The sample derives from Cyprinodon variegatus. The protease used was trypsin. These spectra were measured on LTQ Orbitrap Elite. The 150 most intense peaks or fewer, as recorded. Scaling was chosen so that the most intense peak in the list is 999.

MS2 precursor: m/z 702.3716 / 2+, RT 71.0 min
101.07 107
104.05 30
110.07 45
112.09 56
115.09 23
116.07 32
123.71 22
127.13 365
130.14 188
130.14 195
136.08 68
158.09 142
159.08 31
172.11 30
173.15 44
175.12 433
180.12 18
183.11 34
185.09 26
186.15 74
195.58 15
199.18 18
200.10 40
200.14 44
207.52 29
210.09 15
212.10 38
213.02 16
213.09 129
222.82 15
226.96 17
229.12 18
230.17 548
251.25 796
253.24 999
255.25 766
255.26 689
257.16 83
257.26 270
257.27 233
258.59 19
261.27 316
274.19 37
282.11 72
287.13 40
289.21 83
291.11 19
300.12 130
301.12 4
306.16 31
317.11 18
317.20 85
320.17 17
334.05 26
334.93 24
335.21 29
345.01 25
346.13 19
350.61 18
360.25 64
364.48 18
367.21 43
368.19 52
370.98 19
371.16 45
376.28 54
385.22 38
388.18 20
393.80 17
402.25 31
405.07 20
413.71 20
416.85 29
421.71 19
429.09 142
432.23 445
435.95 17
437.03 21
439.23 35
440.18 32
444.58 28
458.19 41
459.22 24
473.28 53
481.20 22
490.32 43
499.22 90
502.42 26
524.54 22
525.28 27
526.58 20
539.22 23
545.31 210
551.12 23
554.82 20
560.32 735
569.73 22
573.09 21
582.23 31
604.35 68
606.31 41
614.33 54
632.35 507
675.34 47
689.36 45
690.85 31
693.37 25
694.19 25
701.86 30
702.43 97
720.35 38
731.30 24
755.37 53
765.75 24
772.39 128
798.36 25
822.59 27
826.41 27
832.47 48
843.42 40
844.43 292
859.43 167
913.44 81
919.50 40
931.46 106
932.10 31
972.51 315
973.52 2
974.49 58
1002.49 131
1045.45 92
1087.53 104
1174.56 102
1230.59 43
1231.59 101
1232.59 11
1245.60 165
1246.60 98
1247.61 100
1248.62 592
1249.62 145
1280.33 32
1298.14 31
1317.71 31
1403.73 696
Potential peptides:
* (+229.16)-SDLSPDSAQVR (99%)
Modified residues: a TMT 6/10/11-plex tag on the N-terminus | Formula: C55[13C]4H99N16[15N]O22 | Calculated mass: 1402.7255 Da | Precursor mass error: +2.2 ppm | Cleavages seen: 10 of 10 | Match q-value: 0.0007 | From protein: Hemoglobin subunit alpha-A (A0A3Q2D3G2) | Location: 48-58 | Specificity: one end was not made by the enzyme
Assignments:
175.12 y_1+
274.19 y_2+
402.25 y_3+
473.28 y_4+
560.32 y_5+
675.34 y_6+
772.39 y_7+
859.43 y_8+
972.51 y_9+
1087.53 y_10+
317.20 b_1+
432.23 b_2+
545.31 b_3+
632.35 b_4+
844.43 b_6+
931.46 b_7+
1002.49 b_8+
158.09 y_1-NH3+
257.16 y_2-NH3+
385.22 y_3-NH3+
755.37 y_7-NH3+
421.71 y_8-NH3++
614.33 b_4-H2O+
826.41 b_6-H2O+
913.44 b_7-H2O+
289.21 a_1+
604.35 a_4+
693.37 parent-H2O++
1403.73 parent+
282.11 SPD-H2O internal
287.13 SAQ internal
300.12 SPD internal
371.16 PDSA internal
499.22 PDSAQ internal
101.07 imm Q
112.09 imm R-NH3
230.17 tag ion
127.13 tag reporter
130.14 tag reporter
130.14 tag reporter
301.12 SPD internal iso1
973.52 y_9+ iso1